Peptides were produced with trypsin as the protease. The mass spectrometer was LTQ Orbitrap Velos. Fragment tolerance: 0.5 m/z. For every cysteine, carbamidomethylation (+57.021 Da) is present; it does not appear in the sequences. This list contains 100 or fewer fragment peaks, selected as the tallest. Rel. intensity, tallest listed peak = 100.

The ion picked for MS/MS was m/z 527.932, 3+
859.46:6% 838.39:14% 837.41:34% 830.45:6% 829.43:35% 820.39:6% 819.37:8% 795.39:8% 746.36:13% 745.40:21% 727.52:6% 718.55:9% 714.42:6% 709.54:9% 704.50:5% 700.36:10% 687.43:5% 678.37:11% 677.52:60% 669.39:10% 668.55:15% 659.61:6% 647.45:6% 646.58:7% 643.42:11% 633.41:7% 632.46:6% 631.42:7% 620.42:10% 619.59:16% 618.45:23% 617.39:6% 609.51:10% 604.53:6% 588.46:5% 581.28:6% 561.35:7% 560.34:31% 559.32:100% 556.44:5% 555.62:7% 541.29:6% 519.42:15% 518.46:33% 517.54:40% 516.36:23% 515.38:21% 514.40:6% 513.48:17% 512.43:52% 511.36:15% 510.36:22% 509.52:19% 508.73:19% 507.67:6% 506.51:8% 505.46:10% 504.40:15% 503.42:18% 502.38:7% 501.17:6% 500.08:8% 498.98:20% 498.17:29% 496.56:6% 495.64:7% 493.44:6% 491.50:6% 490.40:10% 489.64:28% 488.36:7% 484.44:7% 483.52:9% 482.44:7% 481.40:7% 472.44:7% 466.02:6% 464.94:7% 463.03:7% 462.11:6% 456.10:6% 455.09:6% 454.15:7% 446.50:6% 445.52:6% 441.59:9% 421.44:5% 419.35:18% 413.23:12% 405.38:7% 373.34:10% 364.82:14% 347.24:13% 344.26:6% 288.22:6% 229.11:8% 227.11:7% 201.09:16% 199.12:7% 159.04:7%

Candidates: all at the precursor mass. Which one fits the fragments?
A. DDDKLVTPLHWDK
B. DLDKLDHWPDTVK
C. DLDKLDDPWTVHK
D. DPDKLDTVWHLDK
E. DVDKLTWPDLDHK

Choice B (DLDKLDHWPDTVK). The b and y ions that match come to 5 for A, 20 for B, 11 for C, 5 for D and 4 for E.

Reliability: confident, 99%
What each peak is:
159.04 immonium W
201.09 a2
229.11 b2
344.26 b3
347.24 y3
373.34 y6^2
419.35 b7^2
441.59 y7^2
503.42 b8-H2O^2
512.43 b8^2
559.32 y5
560.34 y5+i
609.51 b10-H2O^2
618.45 b10^2
677.52 y11^2
700.36 b6
709.54 b12-H2O^2
718.55 b12^2
745.40 y6
837.41 b7
838.39 b7+i